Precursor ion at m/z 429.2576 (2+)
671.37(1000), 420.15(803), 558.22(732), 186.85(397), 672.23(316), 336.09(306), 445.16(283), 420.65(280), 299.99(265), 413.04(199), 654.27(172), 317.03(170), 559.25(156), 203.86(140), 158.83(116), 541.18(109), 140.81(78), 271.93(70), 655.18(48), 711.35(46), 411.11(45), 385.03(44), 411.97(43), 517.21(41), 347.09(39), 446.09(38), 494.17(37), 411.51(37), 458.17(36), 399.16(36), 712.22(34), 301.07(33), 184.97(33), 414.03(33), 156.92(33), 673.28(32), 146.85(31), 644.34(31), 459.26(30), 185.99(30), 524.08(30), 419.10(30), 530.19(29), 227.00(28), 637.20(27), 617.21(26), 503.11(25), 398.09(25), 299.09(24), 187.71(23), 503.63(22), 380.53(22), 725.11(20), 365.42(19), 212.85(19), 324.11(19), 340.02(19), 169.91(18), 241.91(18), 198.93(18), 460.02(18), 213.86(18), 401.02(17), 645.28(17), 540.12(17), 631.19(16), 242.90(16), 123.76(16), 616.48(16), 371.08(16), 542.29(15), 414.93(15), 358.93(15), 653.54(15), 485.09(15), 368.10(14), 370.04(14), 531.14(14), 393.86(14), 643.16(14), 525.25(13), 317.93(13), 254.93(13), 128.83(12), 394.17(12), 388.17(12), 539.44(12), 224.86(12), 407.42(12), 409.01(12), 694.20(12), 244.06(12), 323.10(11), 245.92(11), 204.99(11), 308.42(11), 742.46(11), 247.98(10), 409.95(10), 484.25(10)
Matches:
- GEILQIGK | 0.99
Modified residues: none
Chemical formula: C38H68N10O12
Monoisotopic mass: 856.5018 Da
Share of listed intensity explained: 74%
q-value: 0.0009
Observed mass: 856.501 Da
Labelled peaks: 146.85 is y1, 203.86 is y2, 317.03 is y3, 445.16 is y4, 558.22 is y5, 671.37 is y6, 336.09 is y6(2+), 186.85 is b2, 299.99 is b3, 413.04 is b4, 541.18 is b5, 654.27 is b6, 711.35 is b7, 299.09 is y3-H2O, 524.08 is b5-NH3, 637.20 is b6-NH3, 158.83 is a2, 420.15 is precursor-H2O(2+), 414.03 is b4+i, 446.09 is y4+i, 525.25 is b5-NH3+i, 542.29 is b5+i, 559.25 is y5+i, 655.18 is b6+i, 672.23 is y6+i

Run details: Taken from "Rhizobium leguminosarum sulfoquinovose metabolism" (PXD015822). Sample species: Rhizobium cf. leguminosarum. The sample: material: whole cell lysate; treatment: sulfoquinovose. Digestion enzyme: trypsin. Instrument: LTQ Orbitrap Elite (fragmentation by CID). The fragment scans are low resolution (about ±0.5 m/z).